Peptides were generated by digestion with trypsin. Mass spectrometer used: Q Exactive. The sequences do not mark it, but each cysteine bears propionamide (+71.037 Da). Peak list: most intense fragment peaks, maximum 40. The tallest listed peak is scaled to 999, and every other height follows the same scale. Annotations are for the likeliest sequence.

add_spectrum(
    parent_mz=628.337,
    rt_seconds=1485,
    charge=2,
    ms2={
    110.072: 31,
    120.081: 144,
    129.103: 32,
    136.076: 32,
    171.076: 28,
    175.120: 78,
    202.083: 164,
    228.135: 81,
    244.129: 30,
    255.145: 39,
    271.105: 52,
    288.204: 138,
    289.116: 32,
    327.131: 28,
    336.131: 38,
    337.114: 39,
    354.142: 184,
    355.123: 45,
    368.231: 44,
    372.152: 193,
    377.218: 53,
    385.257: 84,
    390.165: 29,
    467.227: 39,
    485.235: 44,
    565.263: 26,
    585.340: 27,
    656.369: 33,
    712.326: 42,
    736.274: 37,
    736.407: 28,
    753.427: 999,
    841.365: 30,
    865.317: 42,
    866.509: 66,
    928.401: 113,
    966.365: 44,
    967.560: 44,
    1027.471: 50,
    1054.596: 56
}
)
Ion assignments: y1 +R (175.12), y2 +L (288.20), y3 +P (385.26), y5 +AE (585.34), y6 +A (656.37), y7 +P (753.43), y7²⁺ (377.22), y8 +I (866.51), y9 +T (967.56), y10 +S (1054.60), b2 +SN (202.08), b3 +S (289.12), b4 +T (390.17), y3-NH3 (368.23), y7-NH3 (736.41), b3-H2O (271.11), b4-H2O (372.15), b5-H2O (485.24)
Potential peptides:
1. SNSTIPAAEPLR	0.99
Chemical formula: C53H90N16O19
Theoretical neutral mass: 1254.6568 Da
Bond coverage: 9 of 11
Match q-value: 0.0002
Observed mass: 1254.659 Da